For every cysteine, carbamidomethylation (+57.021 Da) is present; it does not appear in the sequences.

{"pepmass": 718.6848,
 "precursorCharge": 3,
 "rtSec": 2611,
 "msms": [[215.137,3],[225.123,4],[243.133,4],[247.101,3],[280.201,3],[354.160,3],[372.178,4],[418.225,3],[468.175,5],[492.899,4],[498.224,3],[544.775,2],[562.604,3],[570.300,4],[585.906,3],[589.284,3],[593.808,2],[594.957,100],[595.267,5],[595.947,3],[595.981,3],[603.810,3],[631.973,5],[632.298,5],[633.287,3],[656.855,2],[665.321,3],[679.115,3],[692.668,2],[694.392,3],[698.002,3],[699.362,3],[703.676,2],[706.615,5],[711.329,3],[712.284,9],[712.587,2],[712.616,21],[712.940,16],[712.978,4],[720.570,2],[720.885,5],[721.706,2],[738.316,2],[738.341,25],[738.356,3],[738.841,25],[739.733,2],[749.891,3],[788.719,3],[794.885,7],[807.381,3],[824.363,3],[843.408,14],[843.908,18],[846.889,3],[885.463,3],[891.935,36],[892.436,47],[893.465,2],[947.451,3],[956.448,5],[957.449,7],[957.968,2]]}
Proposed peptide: ELEPPIPDVGEYHMDTRR
Confidence: 0.90
Chemical formula: C93H144N26O31S
Precursor mass error: +5.3 ppm
Explained intensity: 62%
Protein's organism: Candidatus Lokiarchaeum
Observed mass: 2153.033 Da
Order taken from the database: E1-L2, P7-D8, V9-H13, M14-R18
Peak assignments: 215.14 [a2]; 225.12 [b2-H2O]; 243.13 [b2]; 354.16 [b3-H2O]; 372.18 [b3]; 594.96 [y15^3]; 632.30 [y10^2]; 738.34 [y12^2]; 738.84 [b13^2]; 794.89 [y13^2]; 843.41 [y14^2]; 843.91 [y14^2 M+1]; 891.94 [y15^2]; 892.44 [y15^2 M+1]; 947.45 [y16-H2O^2]; 956.45 [y16^2]

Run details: Taxon: Candidatus Lokiarchaeum ossiferum. Sample conditions: material: formaldehyde-crosslinked cell lysate; treatment: anti-Lokiactin antibody pull-down; extract: immunoprecipitation, on-bead digest. Proteolytic enzyme: trypsin. These spectra were measured on timsTOF HT.